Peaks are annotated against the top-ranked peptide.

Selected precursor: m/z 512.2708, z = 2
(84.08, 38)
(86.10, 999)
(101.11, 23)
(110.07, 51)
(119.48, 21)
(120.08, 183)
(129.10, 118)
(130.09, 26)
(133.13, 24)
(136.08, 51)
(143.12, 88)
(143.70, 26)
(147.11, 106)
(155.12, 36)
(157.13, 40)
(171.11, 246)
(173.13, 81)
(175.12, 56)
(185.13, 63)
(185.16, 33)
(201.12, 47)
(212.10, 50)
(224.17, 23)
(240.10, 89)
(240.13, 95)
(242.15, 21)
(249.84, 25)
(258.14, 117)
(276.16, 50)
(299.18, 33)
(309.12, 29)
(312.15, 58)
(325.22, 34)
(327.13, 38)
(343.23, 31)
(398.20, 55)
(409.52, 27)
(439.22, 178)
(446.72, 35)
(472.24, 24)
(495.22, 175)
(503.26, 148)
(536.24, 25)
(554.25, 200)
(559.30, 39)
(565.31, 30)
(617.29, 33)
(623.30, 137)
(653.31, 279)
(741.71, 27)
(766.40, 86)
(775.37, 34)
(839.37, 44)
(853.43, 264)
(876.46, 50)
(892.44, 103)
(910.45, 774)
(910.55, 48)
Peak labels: 147.11 (y1), 276.16 (y2), 439.22 (y3), 554.25 (y4), 653.31 (y5), 766.40 (y6), 853.43 (y7), 910.45 (y8), 171.11 (b2), 258.14 (b3), 129.10 (y1-H2O), 130.09 (y1-NH3), 536.24 (y4-H2O), 892.44 (y8-H2O), 446.72 (y8-H2O 2+), 240.13 (b3-H2O), 143.12 (a2), 503.26 (precursor-H2O 2+), 173.13 (internal SL-CO), 201.12 (internal SL), 84.08 (immonium K-NH3), 86.10 (immonium L/I), 101.11 (immonium K), 136.08 (immonium Y)
Shortlist:
#1 IGSLVDYEK 99%
PTMs: none
Elemental formula: C46H74N10O16
Monoisotopic mass: 1022.5284 Da
Share of listed intensity explained: 71%

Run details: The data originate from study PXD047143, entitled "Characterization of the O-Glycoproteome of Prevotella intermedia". The origin of the sample is Prevotella intermedia ATCC 25611 = DSM 20706. The sample: strain: ATCC 25611. Proteins were subjected to digestion with trypsin. For these measurements the instrument was Orbitrap Fusion Lumos.